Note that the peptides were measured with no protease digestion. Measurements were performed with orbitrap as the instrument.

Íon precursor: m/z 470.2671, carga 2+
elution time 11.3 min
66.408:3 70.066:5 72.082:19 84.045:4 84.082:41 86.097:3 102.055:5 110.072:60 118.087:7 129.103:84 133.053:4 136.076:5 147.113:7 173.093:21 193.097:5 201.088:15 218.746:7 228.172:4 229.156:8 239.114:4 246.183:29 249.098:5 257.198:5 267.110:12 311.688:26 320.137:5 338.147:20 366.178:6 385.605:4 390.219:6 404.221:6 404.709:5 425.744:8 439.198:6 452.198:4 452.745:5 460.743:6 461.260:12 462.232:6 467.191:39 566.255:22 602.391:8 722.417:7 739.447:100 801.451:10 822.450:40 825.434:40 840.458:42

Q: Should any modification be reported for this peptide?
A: No, there is none to report.

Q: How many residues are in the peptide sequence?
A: Number of residues: 8.

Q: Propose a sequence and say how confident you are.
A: {"AEHEVKKV": "firm, 99%"}

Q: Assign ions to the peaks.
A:
118.087 → y1
246.183 → y2
602.391 → y5
739.447 → y6
201.088 → b2
338.147 → b3
467.191 → b4
566.255 → b5
822.450 → b7
228.172 → y2-H2O
229.156 → y2-NH3
722.417 → y6-NH3
425.744 → y7-H2O 2+
320.137 → b3-H2O
173.093 → a2
439.198 → a4
461.260 → p-H2O 2+
239.114 → internal-EH-CO
249.098 → internal-EH-H2O
257.198 → internal-KK
267.110 → internal-EH
366.178 → internal-HEV
72.082 → imm V
84.045 → imm E-H2O
84.082 → imm K-NH3
102.055 → imm E
110.072 → imm H

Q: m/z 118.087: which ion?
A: That peak, m/z 118.087, is y1: the last residue (V), charge 1+.

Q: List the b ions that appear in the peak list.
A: b2, b3, b4, b5 and b7.

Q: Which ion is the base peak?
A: The ion at m/z 739.447 is y6, corresponding to the last 6 residues (HEVKKV), charge 1+.